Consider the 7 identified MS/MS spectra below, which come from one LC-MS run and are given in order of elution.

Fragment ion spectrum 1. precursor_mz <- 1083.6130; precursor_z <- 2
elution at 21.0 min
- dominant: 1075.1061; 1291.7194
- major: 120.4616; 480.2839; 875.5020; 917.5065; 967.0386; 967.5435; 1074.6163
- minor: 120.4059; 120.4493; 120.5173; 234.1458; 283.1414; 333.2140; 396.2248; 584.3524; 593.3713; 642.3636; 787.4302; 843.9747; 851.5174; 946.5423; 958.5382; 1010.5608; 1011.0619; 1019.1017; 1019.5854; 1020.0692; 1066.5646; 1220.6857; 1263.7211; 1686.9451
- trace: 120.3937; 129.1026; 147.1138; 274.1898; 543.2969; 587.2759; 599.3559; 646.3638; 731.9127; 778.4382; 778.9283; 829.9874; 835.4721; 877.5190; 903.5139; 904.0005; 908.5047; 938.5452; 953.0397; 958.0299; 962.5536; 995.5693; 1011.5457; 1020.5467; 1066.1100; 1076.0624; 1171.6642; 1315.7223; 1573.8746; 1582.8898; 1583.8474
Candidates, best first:
* ELGKRPAVSGPGAAPGQIFVSK: 0.99
Cleavages seen: 14 of 21 | Neutral mass: 2165.211 Da
Annotated peaks: 147.1138 = y1; 234.1458 = y2; 333.2140 = y3; 480.2839 = y4; 593.3713 = y5; 778.4382 = y7; 875.5020 = y8; 946.5423 = y9; 1171.6642 = y12; 1315.7223 = y14; 1582.8898 = y17; 962.5536 = y20²⁺; 1019.1017 = y21²⁺; 584.3524 = b5; 851.5174 = b8; 938.5452 = b9; 995.5693 = b10; 1220.6857 = b13; 1291.7194 = b14; 646.3638 = b14²⁺; 1573.8746 = b17; 787.4302 = b17²⁺; 1686.9451 = b18; 843.9747 = b18²⁺; 917.5065 = b19²⁺; 967.0386 = b20²⁺; 1010.5608 = b21²⁺; 129.1026 = y1-H2O; 778.9283 = b17-NH3²⁺; 835.4721 = b18-NH3²⁺; 908.5047 = b19-H2O²⁺; 958.0299 = b20-H2O²⁺; 958.5382 = b20-NH3²⁺; 1263.7211 = a14; 1074.6163 = prec-H2O²⁺; 1075.1061 = prec-NH3²⁺; 283.1414 = internal-PGQ; 396.2248 = internal-PGQI; 543.2969 = internal-PGQIF; 642.3636 = internal-PGQIFV; 967.5435 = b20²⁺ 13C; 1011.0619 = b21²⁺ 13C

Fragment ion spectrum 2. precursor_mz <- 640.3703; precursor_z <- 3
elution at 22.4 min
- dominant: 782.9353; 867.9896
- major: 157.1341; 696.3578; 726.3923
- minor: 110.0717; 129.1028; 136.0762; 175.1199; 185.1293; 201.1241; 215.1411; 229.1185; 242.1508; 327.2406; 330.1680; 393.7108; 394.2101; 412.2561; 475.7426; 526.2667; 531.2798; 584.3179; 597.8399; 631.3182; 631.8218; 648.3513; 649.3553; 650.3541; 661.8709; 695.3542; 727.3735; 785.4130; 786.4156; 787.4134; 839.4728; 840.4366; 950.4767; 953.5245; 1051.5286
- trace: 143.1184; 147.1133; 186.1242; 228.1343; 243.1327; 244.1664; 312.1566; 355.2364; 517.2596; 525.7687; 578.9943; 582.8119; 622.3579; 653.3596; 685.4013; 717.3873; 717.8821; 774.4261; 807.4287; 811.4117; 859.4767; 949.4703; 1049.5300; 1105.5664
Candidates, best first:
* ALGLLEQGLGKEEIHRR: 0.90
Cleavages seen: 7 of 16 | Neutral mass: 1918.089 Da
Annotated peaks: 175.1199 = y1; 597.8399 = y10²⁺; 661.8709 = y11²⁺; 726.3923 = y12²⁺; 782.9353 = y13²⁺; 839.4728 = y14²⁺; 867.9896 = y15²⁺; 578.9943 = y15³⁺; 185.1293 = b2; 242.1508 = b3; 355.2364 = b4; 653.3596 = y11-NH3²⁺; 717.3873 = y12-H2O²⁺; 774.4261 = y13-NH3²⁺; 859.4767 = y15-NH3²⁺; 157.1341 = a2; 327.2406 = a4; 186.1242 = internal-GK; 215.1411 = internal-LE-CO; 228.1343 = internal-GLG; 243.1327 = internal-LE; 110.0717 = Imm-H
Probable co-eluting peptide: DITYHSLAMAR (2+), giving 229.1185 = b2; 330.1680 = b3; 648.3513 = y6; 785.4130 = y7; 1049.5300 = y9

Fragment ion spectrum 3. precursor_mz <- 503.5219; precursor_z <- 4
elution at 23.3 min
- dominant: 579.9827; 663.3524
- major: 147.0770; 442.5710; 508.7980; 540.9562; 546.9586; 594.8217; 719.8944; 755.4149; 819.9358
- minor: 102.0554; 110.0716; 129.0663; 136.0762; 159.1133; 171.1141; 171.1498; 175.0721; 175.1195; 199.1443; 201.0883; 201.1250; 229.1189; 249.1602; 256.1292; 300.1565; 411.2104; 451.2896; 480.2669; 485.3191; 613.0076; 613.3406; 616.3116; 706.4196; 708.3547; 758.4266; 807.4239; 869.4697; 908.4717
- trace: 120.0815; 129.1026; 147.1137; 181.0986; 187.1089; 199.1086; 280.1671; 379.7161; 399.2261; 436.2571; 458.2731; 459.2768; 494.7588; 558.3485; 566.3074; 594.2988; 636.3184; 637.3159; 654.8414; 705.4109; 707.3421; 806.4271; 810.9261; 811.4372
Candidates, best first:
* SSVVEAIHGDDRLTGVTVR: 0.99
Cleavages seen: 11 of 18 | Neutral mass: 2010.058 Da
Annotated peaks: 175.1195 = y1; 451.2896 = y8²⁺; 508.7980 = y9²⁺; 566.3074 = y10²⁺; 594.8217 = y11²⁺; 663.3524 = y12²⁺; 442.5710 = y12³⁺; 719.8944 = y13²⁺; 480.2669 = y13³⁺; 755.4149 = y14²⁺; 819.9358 = y15²⁺; 546.9586 = y15³⁺; 869.4697 = y16²⁺; 579.9827 = y16³⁺; 613.0076 = y17³⁺; 175.0721 = b2; 654.8414 = y12-NH3²⁺; 810.9261 = y15-H2O²⁺; 256.1292 = b3-H2O; 147.0770 = a2; 159.1133 = internal-SV-CO; 171.1498 = internal-VV-CO; 187.1089 = internal-SV; 199.1443 = internal-VV; 201.0883 = internal-EA; 201.1250 = internal-VT; 229.1189 = internal-VE; 300.1565 = internal-VEA; 399.2261 = internal-VVEA; 102.0554 = Imm-E; 110.0716 = Imm-H; 613.3406 = y17³⁺ 13C

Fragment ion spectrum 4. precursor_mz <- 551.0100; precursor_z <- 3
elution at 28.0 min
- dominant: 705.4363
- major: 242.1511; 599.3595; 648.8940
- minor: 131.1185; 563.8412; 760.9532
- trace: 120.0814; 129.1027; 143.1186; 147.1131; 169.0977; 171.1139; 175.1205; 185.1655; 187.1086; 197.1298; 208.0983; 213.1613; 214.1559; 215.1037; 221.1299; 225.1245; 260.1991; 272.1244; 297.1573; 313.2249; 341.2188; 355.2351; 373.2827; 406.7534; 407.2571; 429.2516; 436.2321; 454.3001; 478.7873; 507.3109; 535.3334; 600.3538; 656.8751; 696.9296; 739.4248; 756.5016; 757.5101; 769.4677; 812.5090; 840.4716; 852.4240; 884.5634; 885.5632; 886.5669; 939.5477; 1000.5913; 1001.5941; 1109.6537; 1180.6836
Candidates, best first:
* LQLVAGIVTRPGASLR: 0.99
Cleavages seen: 10 of 15 | Neutral mass: 1650.008 Da
Annotated peaks: 175.1205 = y1; 600.3538 = y6; 429.2516 = y8²⁺; 478.7873 = y9²⁺; 535.3334 = y10²⁺; 563.8412 = y11²⁺; 599.3595 = y12²⁺; 648.8940 = y13²⁺; 705.4363 = y14²⁺; 769.4677 = y15²⁺; 242.1511 = b2; 355.2351 = b3; 454.3001 = b4; 739.4248 = y7-NH3; 840.4716 = y8-NH3; 939.5477 = y9-NH3; 1109.6537 = y11-NH3; 1180.6836 = y12-NH3; 696.9296 = y14-NH3²⁺; 760.9532 = y15-NH3²⁺; 225.1245 = b2-NH3; 214.1559 = a2; 143.1186 = internal-VA-CO; 171.1139 = internal-VA; 185.1655 = internal-LV-CO; 213.1613 = internal-LV; 341.2188 = internal-QLV
Probable co-eluting peptide: VDGAGNLVLLK (2+), giving 147.1131 = y1; 215.1037 = b2; 260.1991 = y2; 272.1244 = b3; 373.2827 = y3; 756.5016 = y7; 884.5634 = y9

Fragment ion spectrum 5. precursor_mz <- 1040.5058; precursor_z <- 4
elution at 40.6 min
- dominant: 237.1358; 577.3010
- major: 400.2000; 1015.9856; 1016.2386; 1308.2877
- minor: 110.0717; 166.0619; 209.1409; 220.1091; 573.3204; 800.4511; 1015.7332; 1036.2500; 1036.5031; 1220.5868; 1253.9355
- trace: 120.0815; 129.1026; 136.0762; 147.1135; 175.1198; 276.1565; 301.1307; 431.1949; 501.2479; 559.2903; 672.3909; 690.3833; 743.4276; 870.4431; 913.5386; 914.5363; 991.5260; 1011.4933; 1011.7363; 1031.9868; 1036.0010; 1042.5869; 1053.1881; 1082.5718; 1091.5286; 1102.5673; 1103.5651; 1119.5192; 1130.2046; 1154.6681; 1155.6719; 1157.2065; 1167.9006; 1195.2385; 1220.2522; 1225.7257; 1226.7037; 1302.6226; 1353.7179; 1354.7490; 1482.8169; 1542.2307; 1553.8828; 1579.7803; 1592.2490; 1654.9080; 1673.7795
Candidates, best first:
* VHYTGTLDDGTEFDSSRDREPLEFTLGEGMLIPGFEK: 0.90
Cleavages seen: 12 of 36 | Neutral mass: 4157.994 Da
Annotated peaks: 147.1135 = y1; 276.1565 = y2; 577.3010 = y5; 690.3833 = y6; 991.5260 = y9; 1053.1881 = y28³⁺; 1091.5286 = y29³⁺; 1220.2522 = y33³⁺; 1253.9355 = y34³⁺; 1308.2877 = y35³⁺; 1015.7332 = y36⁴⁺; 237.1358 = b2; 400.2000 = b3; 501.2479 = b4; 1119.5192 = b30³⁺; 1157.2065 = b31³⁺; 129.1026 = y1-H2O; 559.2903 = y5-H2O; 1102.5673 = y10-H2O; 209.1409 = a2; 1036.0010 = prec-H2O⁴⁺; 1036.2500 = prec-NH3⁴⁺; 301.1307 = internal-HY; 431.1949 = internal-EGML; 110.0717 = Imm-H; 120.0815 = Imm-F; 136.0762 = Imm-Y; 1015.9856 = y36⁴⁺ 13C; 1016.2386 = y36⁴⁺ 13C2; 1036.5031 = prec-NH3⁴⁺ 13C; 1103.5651 = y10-H2O 13C; 1220.5868 = y33³⁺ 13C

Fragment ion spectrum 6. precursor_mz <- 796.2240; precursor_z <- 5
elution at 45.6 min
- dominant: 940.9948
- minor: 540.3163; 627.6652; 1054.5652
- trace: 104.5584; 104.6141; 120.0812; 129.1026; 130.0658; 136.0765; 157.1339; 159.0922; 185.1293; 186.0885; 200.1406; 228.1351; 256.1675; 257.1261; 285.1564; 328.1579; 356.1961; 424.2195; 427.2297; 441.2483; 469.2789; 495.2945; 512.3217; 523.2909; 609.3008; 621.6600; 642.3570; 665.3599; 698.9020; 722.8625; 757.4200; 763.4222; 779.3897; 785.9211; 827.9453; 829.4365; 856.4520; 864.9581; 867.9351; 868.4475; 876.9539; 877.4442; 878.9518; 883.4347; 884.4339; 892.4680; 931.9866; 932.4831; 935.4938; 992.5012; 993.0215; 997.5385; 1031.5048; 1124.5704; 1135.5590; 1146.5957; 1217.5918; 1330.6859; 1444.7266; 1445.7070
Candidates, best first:
* LAANAVPLVEKYGDEWINIPEEELAARIDEIPRDK: 0.90
Cleavages seen: 14 of 34 | Neutral mass: 3976.084 Da
Annotated peaks: 757.4200 = y6; 642.3570 = y11²⁺; 698.9020 = y12²⁺; 763.4222 = y13²⁺; 827.9453 = y14²⁺; 892.4680 = y15²⁺; 940.9948 = y16²⁺; 627.6652 = y16³⁺; 997.5385 = y17²⁺; 665.3599 = y17³⁺; 1054.5652 = y18²⁺; 1146.5957 = y29³⁺; 185.1293 = b2; 256.1675 = b3; 441.2483 = b5; 540.3163 = b6; 878.9518 = b16²⁺; 935.4938 = b17²⁺; 129.1026 = y1-H2O; 931.9866 = y16-H2O²⁺; 932.4831 = y16-NH3²⁺; 424.2195 = b5-NH3; 523.2909 = b6-NH3; 157.1339 = a2; 512.3217 = a6; 186.0885 = internal-AN; 200.1406 = internal-IN-CO; 228.1351 = internal-IN; 257.1261 = internal-AAN; 285.1564 = internal-NAV; 356.1961 = internal-ANAV; 136.0765 = Imm-Y; 159.0922 = Imm-W

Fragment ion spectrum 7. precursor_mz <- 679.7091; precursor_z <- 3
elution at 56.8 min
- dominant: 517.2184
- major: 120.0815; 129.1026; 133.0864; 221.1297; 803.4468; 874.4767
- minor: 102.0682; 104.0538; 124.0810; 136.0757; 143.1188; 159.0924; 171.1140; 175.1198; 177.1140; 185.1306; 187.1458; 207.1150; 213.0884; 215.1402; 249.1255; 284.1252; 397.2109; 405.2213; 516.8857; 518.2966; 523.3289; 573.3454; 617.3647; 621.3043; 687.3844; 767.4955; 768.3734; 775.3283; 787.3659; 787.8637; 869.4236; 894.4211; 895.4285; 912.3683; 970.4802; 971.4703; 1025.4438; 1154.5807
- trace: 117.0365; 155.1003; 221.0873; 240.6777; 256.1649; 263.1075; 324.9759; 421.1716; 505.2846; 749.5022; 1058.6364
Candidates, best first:
* GIVGVNIMVALTTFSEMVR: 0.90
Cleavages seen: 7 of 18 | Neutral mass: 2036.105 Da
Annotated peaks: 175.1198 = y1; 621.3043 = y5; 768.3734 = y6; 869.4236 = y7; 970.4802 = y8; 1154.5807 = y10; 171.1140 = b2; 143.1188 = a2; 256.1649 = internal-VGV; 104.0538 = Imm-M; 120.0815 = Imm-F

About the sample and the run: Species listed for the study: Nitratidesulfovibrio vulgaris str. Hildenborough and Methanococcus maripaludis S2. The sample: material: whole cells; medium: CCMA medium, anaerobic, 37 °C; time: stationary phase. Protease used: trypsin. Instrument: Orbitrap Exploris 480 (fragmentation by HCD).